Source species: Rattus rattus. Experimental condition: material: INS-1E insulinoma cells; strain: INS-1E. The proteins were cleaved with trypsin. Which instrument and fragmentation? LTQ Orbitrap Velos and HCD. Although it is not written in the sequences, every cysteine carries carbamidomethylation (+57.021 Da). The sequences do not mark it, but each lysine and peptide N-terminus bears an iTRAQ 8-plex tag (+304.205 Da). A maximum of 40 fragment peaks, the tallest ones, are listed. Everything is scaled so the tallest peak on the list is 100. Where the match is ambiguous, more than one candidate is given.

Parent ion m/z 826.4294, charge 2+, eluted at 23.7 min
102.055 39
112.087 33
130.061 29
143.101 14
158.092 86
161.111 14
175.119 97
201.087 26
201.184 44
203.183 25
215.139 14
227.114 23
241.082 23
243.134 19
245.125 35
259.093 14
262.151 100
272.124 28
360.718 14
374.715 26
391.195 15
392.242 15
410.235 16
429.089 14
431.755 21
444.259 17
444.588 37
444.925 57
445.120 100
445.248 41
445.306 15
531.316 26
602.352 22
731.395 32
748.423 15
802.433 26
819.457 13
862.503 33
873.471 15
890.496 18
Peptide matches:
1. SRAEAALEEESR	0.99
Calculated monoisotopic mass: 1650.8480 Da
Share of listed intensity explained: 59%
Cleavages seen: 7 of 11
Neutral mass: 1650.844 Da
Peak labels:
102.055 39 Imm-E
112.087 33 Imm-R-NH3
130.061 29 unknown
143.101 14 unknown
158.092 86 y1-NH3
161.111 14 unknown
175.119 97 y1
201.087 26 int AE
201.184 44 unknown
203.183 25 unknown
215.139 14 int LE-CO
227.114 23 unknown
241.082 23 int EE-H2O
243.134 19 int LE
245.125 35 y2-NH3
259.093 14 int EE
262.151 100 y2
272.124 28 int AEA
360.718 14 unknown
374.715 26 unknown
391.195 15 y3
392.242 15 b1
410.235 16 unknown
429.089 14 unknown
431.755 21 unknown
444.259 17 unknown
444.588 37 unknown
444.925 57 unknown
445.120 100 unknown
445.248 41 unknown
445.306 15 unknown
531.316 26 b2-NH3
602.352 22 b3-NH3
731.395 32 b4-NH3
748.423 15 b4
802.433 26 b5-NH3
819.457 13 b5
862.503 33 a6
873.471 15 b6-NH3
890.496 18 b6